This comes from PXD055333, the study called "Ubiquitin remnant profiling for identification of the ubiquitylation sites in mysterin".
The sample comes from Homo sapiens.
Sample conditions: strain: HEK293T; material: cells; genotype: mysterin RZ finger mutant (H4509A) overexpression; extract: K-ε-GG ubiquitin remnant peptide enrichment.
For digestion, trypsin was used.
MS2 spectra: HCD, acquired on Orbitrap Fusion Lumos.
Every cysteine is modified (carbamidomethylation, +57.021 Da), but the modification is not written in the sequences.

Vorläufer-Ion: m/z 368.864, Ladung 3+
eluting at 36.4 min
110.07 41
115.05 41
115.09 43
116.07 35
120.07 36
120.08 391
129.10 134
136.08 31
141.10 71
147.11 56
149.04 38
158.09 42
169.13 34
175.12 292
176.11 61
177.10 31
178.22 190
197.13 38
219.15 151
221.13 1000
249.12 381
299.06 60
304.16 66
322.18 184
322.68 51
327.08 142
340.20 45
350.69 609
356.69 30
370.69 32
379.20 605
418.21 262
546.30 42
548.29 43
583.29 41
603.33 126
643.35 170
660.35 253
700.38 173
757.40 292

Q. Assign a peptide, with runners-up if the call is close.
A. TFVPK[+114.0429]NER
How sure: high

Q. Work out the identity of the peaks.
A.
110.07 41 [unknown]
115.05 41 [unknown]
115.09 43 [unknown]
116.07 35 [unknown]
120.07 36 [unknown]
120.08 391 [imm(F)]
129.10 134 [unknown]
136.08 31 [unknown]
141.10 71 [unknown]
147.11 56 [unknown]
149.04 38 [unknown]
158.09 42 [y1-NH3]
169.13 34 [internal-VP-CO]
175.12 292 [y1]
176.11 61 [unknown]
177.10 31 [unknown]
178.22 190 [unknown]
197.13 38 [internal-VP]
219.15 151 [unknown]
221.13 1000 [a2]
249.12 381 [b2]
299.06 60 [unknown]
304.16 66 [y2]
322.18 184 [unknown]
322.68 51 [unknown]
327.08 142 [unknown]
340.20 45 [internal-PK[+114.0429]]
350.69 609 [unknown]
356.69 30 [unknown]
370.69 32 [y5-NH3++]
379.20 605 [y5++]
418.21 262 [y3]
546.30 42 [unknown]
548.29 43 [unknown]
583.29 41 [internal-PK[+114.0429]NE]
603.33 126 [unknown]
643.35 170 [unknown]
660.35 253 [y4]
700.38 173 [unknown]
757.40 292 [y5]

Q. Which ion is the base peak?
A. m/z 221.13 is labelled a2, which refers to the first 2 residues (TF), charge 1+, minus CO.

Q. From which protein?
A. RNA cytosine C(5)-methyltransferase NSUN2 (NSUN2, Q08J23), residues 688 to 695.

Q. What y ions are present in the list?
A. y1, y2, y3, y4 and y5.